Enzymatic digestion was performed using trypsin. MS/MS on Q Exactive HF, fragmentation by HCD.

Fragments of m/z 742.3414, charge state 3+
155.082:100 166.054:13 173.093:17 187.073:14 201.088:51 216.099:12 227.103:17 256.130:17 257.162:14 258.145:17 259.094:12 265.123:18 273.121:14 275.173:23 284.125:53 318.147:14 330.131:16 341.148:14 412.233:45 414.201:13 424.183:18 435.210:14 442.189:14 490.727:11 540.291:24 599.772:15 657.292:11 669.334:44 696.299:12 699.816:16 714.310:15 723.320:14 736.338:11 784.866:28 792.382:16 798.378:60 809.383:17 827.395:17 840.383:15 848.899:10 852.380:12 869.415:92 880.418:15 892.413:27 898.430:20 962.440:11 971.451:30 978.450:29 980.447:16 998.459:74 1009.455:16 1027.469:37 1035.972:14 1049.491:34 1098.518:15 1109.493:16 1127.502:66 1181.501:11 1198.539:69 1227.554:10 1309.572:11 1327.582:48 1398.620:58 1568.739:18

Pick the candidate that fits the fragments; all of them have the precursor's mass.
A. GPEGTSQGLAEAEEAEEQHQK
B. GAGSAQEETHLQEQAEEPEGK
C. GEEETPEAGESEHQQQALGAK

Choice A, GPEGTSQGLAEAEEAEEQHQK. For the b and y ions, the match counts are 30 for A, 1 for B and 2 for C.

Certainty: strong, 95%
Lower-ranked matches: PGEGTSQGLAEAEEAEEQHQK (very weak, 5%)
Fragment annotation (best match):
155.082	b_2
173.093	AE-CO internal
187.073	EG internal
201.088	AE internal
216.099	SQ internal
227.103	PE internal
256.130	a_3
257.162	y_2-H2O
258.145	y_2-NH3
259.094	EE internal
273.121	SQG internal
275.173	y_2
284.125	b_3
330.131	EAE internal
341.148	b_4
412.233	y_3
424.183	b_5-H2O
435.210	y_7²⁺
490.727	y_8-H2O²⁺
540.291	y_4
599.772	y_10²⁺
657.292	b_7
669.334	y_5
696.299	b_8-H2O
699.816	y_12²⁺
714.310	b_8
736.338	precursor-H2O³⁺
784.866	y_14²⁺
798.378	y_6
809.383	b_9-H2O
827.395	b_9
840.383	y_15-NH3²⁺
848.899	y_15²⁺
869.415	y_7
880.418	b_10-H2O
892.413	y_16²⁺
898.430	b_10
962.440	y_18-H2O²⁺
971.451	y_18²⁺
980.447	y_8-H2O
998.459	y_8
1009.455	b_11-H2O
1027.469	b_11
1035.972	y_19²⁺
1098.518	b_12
1109.493	y_9-H2O
1127.502	y_9
1198.539	y_10
1227.554	b_13
1309.572	y_11-H2O
1327.582	y_11
1398.620	y_12
1568.739	y_14